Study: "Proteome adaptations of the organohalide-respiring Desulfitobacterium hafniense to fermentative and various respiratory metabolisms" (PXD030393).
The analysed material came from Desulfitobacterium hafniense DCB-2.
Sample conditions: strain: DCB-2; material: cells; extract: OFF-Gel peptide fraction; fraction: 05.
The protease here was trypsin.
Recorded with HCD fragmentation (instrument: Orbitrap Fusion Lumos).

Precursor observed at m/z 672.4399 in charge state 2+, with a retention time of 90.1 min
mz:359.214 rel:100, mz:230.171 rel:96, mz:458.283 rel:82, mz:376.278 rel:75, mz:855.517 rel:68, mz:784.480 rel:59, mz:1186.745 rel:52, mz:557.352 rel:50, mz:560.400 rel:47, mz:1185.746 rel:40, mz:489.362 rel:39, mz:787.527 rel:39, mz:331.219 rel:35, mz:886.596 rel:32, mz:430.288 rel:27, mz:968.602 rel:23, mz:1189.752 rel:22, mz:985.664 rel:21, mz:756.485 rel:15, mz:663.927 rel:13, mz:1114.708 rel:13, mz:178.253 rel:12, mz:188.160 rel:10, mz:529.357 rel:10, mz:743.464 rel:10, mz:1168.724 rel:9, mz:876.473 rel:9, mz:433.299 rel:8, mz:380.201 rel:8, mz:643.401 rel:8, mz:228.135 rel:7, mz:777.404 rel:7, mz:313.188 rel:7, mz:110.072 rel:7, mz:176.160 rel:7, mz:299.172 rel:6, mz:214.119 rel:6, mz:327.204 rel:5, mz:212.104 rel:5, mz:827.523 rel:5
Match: [TMT6plex]-EVVNLAIK[TMT6plex]
Chance of being right: 99%
Protein match: Aspartyl/glutamyl-tRNA(Asn/Gln) amidotransferase subunit B (gatB, B8FP47)
Position in protein: 58-65
Taxon: Desulfitobacterium hafniense
Measured neutral mass: 1342.865 Da
Ion assignments: 359.214 (b1), 230.171 (whole tag), 458.283 (b2), 376.278 (y1), 855.517 (b6), 784.480 (b5), 557.352 (b3), 560.400 (y3), 489.362 (y2), 787.527 (y5), 331.219 (a1), 886.596 (y6), 430.288 (a2), 968.602 (b7), 985.664 (y7), 756.485 (a5), 663.927 (prec-NH3++), 529.357 (a3), 228.135 (int(NL)), 313.188 (int(VVN)), 299.172 (int(NLA)), 214.119 (int(VN)), 327.204 (int(VNL)), 827.523 (a6)